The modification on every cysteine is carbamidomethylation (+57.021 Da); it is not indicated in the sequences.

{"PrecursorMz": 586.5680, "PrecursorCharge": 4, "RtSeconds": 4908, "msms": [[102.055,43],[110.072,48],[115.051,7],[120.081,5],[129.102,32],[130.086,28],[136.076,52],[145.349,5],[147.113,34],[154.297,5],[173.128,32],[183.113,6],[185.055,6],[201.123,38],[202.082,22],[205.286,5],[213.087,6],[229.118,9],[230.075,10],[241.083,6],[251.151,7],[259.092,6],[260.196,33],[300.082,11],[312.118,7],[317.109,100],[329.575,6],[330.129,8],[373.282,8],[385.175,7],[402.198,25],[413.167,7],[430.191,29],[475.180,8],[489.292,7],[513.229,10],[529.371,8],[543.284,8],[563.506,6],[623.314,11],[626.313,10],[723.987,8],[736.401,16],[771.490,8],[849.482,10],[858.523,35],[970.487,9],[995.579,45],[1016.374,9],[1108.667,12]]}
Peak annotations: imm. E 102.055; imm. H 110.072; y1-H2O 129.102; y1-NH3 130.086; imm. Y 136.076; y1 147.113; int(TV-CO) 173.128; int(TV-H2O) 183.113; b2-NH3 185.055; int(TV) 201.123; b2 202.082; int(DI) 229.118; int(ND) 230.075; int(EE-H2O) 241.083; int(LH) 251.151; int(EE) 259.092; y2 260.196; b3-NH3 300.082; int(EEA-H2O) 312.118; b3 317.109; int(EEA) 330.129; y3 373.282; a4 402.198; b4-NH3 413.167; b4 430.191; y9-H2O²⁺ 489.292; y5 529.371; b5 543.284; b6-H2O 626.313; y13²⁺ 736.401; y7 771.490; y8 858.523; y9 995.579; y10 1108.667
Top hit: SNDIITVEEAYLHSIEGVIIK, firm, 99%
Formula: C105H171N25O35; Precursor mass error: +2.5 ppm; Cleavages seen: 13 of 20; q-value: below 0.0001; Protein: HEAT repeat domain-containing protein (FUT82_09015, A0A0B7GSG4); Observed mass: 2342.243 Da; Residues the ladder does not order: S1-N2, T6-E8, E9-Y11, I15-E16, G17-V18

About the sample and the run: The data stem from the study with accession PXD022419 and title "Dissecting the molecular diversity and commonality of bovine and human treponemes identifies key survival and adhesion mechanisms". Conditions of this sample: material: cell pellet. Protease: trypsin. For these measurements the instrument was Q Exactive.